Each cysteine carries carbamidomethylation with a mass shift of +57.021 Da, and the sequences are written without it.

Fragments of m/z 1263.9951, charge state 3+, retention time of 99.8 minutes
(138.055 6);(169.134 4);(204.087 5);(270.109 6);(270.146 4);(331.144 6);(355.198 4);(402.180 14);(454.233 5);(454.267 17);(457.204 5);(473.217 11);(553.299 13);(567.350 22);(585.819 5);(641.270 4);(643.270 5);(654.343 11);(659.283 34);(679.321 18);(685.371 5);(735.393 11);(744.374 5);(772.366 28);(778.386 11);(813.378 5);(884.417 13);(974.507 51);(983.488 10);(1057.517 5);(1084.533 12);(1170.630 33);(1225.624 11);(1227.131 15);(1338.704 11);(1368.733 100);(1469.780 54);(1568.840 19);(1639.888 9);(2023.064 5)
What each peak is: {"270.109": "int PDG", "270.146": "int PAT", "331.144": "b3", "402.180": "b4", "454.267": "int PATAL", "473.217": "b5", "553.299": "int PDGLAV", "567.350": "int PATALL", "585.819": "y11^2+", "641.270": "b7-H2O", "659.283": "b7", "679.321": "y6", "735.393": "y14^2+", "744.374": "a8", "772.366": "b8", "778.386": "y7", "974.507": "y9", "1170.630": "y11", "1225.624": "b13", "1338.704": "b14", "1368.733": "y13", "1469.780": "y14", "1568.840": "y15", "1639.888": "y16"}
Peptide: AMQAAGQ(deam)IPATALLPTMTPDGLAVTPTPVPVVGSQMTR - probable
PTMs: deamidation on Q7
Chemical formula: C165H277N43O52S3
Monoisotopic mass: 3788.9515 Da
Backbone bonds with an ion: 15 of 37
Order not fixed by the main ion series: A1-Q3, G6-Q7, P9-L13, P15-L22, P26-T27, P28-V29, P30-V31, G33-R38

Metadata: This sample is of Homo sapiens origin. The digestion used trypsin. How were the ions fragmented? By HCD.